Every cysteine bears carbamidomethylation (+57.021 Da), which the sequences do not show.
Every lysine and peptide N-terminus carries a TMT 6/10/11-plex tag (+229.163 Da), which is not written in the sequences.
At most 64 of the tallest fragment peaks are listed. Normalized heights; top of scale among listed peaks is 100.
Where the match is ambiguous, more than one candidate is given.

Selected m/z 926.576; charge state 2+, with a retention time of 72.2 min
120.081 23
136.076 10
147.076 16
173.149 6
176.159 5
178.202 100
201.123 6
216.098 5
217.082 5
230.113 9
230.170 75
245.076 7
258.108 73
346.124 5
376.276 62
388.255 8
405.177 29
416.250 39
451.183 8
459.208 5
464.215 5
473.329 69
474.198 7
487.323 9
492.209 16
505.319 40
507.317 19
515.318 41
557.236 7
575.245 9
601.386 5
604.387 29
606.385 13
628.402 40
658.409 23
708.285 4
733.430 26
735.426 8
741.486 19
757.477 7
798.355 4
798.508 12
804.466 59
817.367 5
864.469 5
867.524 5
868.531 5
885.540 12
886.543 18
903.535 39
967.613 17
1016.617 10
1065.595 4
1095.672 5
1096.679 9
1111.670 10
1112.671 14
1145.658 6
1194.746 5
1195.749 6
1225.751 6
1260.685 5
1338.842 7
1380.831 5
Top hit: WVLIGSPLVGQPK, probability 99%
PTMs: only the fixed ones | Elemental formula: C83[13C]8H148N18[15N]2O20 | Theoretical neutral mass: 1851.1388 Da | Cleavages seen: 11 of 12 | Protein: Integrin alpha-1 (Itga1, Q3V3R4) | Protein positions: 61-73 | Measured neutral mass: 1851.137 Da
Assignments: tag ion at 230.170; y2 at 473.329; y1 at 376.276; b2 at 515.318; b3 at 628.402; b1 at 416.250; y4 at 658.409; b4 at 741.486; y7 at 967.613; b5 at 798.508; b6 at 885.540; y9 at 1111.670; a2 at 487.323; a1 at 388.255; y5 at 757.477; b9 M+1 at 1195.749; b8 at 1095.672; b6-18 M+1 at 868.531; y3 at 601.386; b6-18 at 867.524; b9 at 1194.746

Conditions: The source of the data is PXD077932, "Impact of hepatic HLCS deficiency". The sample was sourced from Mus musculus. Experimental condition: run type: fraction series; material: liver; genotype: Hlcs floxed; time: 24 h fasted; tmt mix: eGFP-injected control and iCre-injected Hlcs liver knockout; fraction: 23. Proteins were digested with trypsin. The spectra come from Orbitrap Fusion Lumos, and fragmentation was by HCD.